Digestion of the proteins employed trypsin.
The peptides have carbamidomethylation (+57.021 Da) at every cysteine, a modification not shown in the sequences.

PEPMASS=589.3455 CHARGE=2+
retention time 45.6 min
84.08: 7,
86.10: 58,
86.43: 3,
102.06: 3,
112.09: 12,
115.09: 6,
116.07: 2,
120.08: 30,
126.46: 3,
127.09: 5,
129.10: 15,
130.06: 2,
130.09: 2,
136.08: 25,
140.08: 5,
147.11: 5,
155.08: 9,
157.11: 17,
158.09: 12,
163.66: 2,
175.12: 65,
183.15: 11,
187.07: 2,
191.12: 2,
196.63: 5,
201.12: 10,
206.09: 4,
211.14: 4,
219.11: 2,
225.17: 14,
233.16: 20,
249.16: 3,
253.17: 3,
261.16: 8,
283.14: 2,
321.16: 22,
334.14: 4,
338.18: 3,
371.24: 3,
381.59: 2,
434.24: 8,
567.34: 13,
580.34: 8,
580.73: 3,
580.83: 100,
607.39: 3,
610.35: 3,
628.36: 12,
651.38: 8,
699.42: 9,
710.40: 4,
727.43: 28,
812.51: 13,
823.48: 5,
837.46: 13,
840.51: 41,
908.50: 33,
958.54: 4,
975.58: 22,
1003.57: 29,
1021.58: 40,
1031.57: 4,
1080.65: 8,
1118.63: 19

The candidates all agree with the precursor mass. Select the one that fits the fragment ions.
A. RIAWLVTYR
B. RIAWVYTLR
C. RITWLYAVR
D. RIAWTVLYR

The answer is RIAWTVLYR, option D. Totals of matched b and y ions: 8 for A, 6 for B, 5 for C and 10 for D.

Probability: 0.99
Peak labels: imm L/I at 86.10 | imm R-NH3 at 112.09 | imm Y at 136.08 | y1-H2O at 157.11 | y1-NH3 at 158.09 | y1 at 175.12 | internal-TV at 201.12 | b2-NH3 at 253.17 | y2-NH3 at 321.16 | y2 at 338.18 | y3-NH3 at 434.24 | prec-H2O²⁺ at 580.34 | prec-NH3²⁺ at 580.83 | b5-H2O at 610.35 | b5 at 628.36 | y5 at 651.38 | b6-NH3 at 710.40 | b6 at 727.43 | a7 at 812.51 | b7-NH3 at 823.48 | y6 at 837.46 | b7 at 840.51 | y7 at 908.50 | a8 at 975.58 | b8 at 1003.57 | y8 at 1021.58